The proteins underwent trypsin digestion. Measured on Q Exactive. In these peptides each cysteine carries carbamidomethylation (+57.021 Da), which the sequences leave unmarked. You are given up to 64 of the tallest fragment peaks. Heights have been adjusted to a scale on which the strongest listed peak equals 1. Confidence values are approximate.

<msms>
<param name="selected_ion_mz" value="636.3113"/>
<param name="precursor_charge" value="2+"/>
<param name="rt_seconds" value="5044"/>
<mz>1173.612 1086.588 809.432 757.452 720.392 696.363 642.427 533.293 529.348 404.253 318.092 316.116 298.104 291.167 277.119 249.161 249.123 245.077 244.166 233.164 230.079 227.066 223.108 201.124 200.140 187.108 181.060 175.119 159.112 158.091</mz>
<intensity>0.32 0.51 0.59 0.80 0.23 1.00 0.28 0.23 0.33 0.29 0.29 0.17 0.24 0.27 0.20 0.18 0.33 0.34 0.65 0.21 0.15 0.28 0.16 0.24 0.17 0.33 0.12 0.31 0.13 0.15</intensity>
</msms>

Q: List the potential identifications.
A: EDAFIYELGSK (confident, 99%)

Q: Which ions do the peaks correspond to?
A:
227.066,b2-H2O
245.077,b2
291.167,y3
298.104,b3-H2O
316.116,b3
404.253,y4
533.293,y5
696.363,y6
809.432,y7

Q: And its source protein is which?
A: Saccharopine dehydrogenase NADP binding domain-containing protein (THAPSDRAFT_43128, B8CGD2, Thalassiosira pseudonana), residues 344 to 354.

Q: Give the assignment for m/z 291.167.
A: The ion at m/z 291.167 is y3, corresponding to the last 3 residues (GSK), charge 1+.